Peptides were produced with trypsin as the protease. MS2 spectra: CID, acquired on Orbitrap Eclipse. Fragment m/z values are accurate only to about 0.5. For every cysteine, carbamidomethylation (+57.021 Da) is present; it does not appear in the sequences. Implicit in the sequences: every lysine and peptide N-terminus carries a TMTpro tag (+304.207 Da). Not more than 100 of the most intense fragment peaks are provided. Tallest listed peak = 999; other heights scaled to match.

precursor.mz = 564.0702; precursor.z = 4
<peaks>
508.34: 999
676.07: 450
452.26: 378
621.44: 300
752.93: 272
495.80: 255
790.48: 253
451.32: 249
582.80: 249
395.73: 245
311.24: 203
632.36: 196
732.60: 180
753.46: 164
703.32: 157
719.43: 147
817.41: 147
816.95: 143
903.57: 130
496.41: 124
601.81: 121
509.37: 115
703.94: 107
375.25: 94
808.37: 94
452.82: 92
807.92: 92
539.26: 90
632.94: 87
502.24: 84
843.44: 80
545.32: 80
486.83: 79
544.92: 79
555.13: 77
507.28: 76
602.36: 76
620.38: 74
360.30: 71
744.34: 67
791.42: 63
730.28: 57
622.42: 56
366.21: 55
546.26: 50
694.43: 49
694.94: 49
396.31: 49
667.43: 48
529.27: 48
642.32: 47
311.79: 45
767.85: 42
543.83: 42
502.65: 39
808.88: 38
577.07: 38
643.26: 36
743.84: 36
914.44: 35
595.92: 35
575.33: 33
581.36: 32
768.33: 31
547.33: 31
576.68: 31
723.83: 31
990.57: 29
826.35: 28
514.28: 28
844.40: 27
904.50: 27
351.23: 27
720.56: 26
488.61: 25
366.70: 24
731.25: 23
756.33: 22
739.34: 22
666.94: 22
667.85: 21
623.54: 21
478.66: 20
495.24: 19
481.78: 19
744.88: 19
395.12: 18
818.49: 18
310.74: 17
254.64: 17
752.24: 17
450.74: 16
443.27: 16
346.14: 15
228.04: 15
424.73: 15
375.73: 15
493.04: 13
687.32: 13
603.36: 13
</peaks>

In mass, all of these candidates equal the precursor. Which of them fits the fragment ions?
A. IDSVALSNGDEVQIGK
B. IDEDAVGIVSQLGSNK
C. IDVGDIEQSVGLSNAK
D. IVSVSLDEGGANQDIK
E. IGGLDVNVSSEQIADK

A, i.e. IDSVALSNGDEVQIGK. Matches (b and y ions) = 18 for A, 3 for B, 4 for C, 8 for D and 3 for E.

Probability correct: 0.99
Ion assignments: {"451.32": "y1+", "508.34": "y2+", "621.44": "y3+", "311.24": "y3++", "375.25": "y4++", "575.33": "y8++", "632.36": "y9++", "676.07": "y10++", "732.60": "y11++", "620.38": "b3+", "719.43": "b4+", "790.48": "b5+", "903.57": "b6+", "452.26": "b6++", "990.57": "b7+", "581.36": "b9++", "703.32": "b11++", "752.93": "b12++", "816.95": "b13++", "602.36": "b3-H2O+", "807.92": "b13-H2O++", "509.37": "y2+ isotope", "603.36": "b3-H2O+ isotope", "622.42": "y3+ isotope", "720.56": "b4+ isotope", "791.42": "b5+ isotope", "904.50": "b6+ isotope"}